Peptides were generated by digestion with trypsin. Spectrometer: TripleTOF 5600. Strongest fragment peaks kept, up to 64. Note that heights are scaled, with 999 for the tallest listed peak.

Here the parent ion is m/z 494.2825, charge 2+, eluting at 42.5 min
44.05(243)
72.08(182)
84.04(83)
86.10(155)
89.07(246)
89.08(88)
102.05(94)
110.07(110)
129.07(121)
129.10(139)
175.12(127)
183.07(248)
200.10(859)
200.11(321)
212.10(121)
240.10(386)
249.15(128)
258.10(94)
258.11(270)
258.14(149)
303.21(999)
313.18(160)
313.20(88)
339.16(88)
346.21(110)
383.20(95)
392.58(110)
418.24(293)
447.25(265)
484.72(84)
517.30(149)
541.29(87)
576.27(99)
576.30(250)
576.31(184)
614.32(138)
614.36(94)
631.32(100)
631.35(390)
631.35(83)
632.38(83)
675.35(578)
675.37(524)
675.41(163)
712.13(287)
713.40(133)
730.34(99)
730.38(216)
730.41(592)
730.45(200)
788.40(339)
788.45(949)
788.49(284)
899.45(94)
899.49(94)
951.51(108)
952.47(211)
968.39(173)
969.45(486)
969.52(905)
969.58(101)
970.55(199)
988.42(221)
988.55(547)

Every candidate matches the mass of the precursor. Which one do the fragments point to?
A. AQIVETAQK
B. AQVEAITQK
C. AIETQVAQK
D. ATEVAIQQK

Option: A; peptide: AQIVETAQK. b and y ions matched to peaks: 9 for A, 3 for B, 2 for C and 1 for D.

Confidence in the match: confident
Peak annotations: 788.45 (y7) | 200.10 (b2) | 675.37 (y6) | 447.25 (y4) | 576.30 (y5) | 183.07 (b2-NH3) | 72.08 (imm(V)) | 313.18 (b3) | 86.10 (imm(L/I)) | 258.14 (y2-NH3) | 713.40 (b7) | 346.21 (y3) | 899.49 (y8-NH3) | 541.29 (b5) | 84.04 (imm(E-H2O))